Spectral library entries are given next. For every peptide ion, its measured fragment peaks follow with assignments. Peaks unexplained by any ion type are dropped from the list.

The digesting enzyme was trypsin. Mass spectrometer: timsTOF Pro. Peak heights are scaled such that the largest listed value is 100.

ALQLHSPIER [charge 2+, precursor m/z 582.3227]
{225.095, 3}(HS internal) {304.163, 4}(y(2)) {313.181, 27}(b(3))
{369.695, 12}(y(6)++) {379.204, 6}(QLH internal) {426.264, 9}(b(4))
{427.211, 3}(SPIE internal) {481.257, 12}(y(8)-H2O++) {481.755, 21}(y(8)-NH3++)
{490.264, 11}(y(8)++) {497.268, 8}(y(4)-NH3) {514.292, 52}(y(4))
{535.332, 15}(a(5)) {546.810, 8}(y(9)++) {563.324, 7}(b(5))
{601.321, 88}(y(5)) {720.367, 4}(y(6)-H2O) {721.363, 8}(y(6)-NH3)
{738.380, 100}(y(6)) {834.435, 7}(y(7)-NH3) {851.465, 55}(y(7))
{962.497, 12}(y(8)-NH3) {979.519, 28}(y(8))
Confidence in the match: 0.99